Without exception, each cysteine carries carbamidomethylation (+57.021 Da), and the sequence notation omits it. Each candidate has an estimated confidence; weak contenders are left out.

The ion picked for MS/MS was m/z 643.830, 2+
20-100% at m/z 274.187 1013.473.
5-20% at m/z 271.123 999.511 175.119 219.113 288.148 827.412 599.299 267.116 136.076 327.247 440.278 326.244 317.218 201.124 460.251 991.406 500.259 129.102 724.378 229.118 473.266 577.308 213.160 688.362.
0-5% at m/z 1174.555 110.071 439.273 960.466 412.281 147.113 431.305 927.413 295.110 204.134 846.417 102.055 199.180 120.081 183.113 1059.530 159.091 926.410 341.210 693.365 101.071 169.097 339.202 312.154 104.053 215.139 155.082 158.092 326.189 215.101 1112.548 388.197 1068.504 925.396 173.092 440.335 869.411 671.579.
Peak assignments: {"y1 +R": 175.12, "y2 +V": 274.19, "y4 +AD": 460.25, "y6 +ID": 688.36, "y9 +PVD": 999.51, "y9++": 500.26, "b2 +MR": 288.15, "b5 +PVD": 599.30, "b7 +ID": 827.41, "b9 +AD": 1013.47, "b10 +V": 1112.55, "y1-NH3": 158.09, "b2-NH3": 271.12, "internal DI-CO": 201.12, "internal VD": 215.10, "internal DI": 229.12, "internal PVD": 312.15, "imm(M)": 104.05}
ID: MRPVDIDADVR (prob. 99%)
Elemental formula: C53H91N17O18S | Matched intensity: 59% | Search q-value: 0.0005 | Organism: Psylliodes chrysocephalus | Neutral mass: 1285.645 Da

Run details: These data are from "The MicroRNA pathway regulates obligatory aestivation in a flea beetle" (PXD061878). Species: Psylliodes chrysocephalus. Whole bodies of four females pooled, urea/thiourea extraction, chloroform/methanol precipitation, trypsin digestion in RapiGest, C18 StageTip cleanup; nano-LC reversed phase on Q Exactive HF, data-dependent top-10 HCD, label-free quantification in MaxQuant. The sample: material: whole body, adult females (pool of 4). The proteins were cleaved with trypsin. Precursors were fragmented using HCD.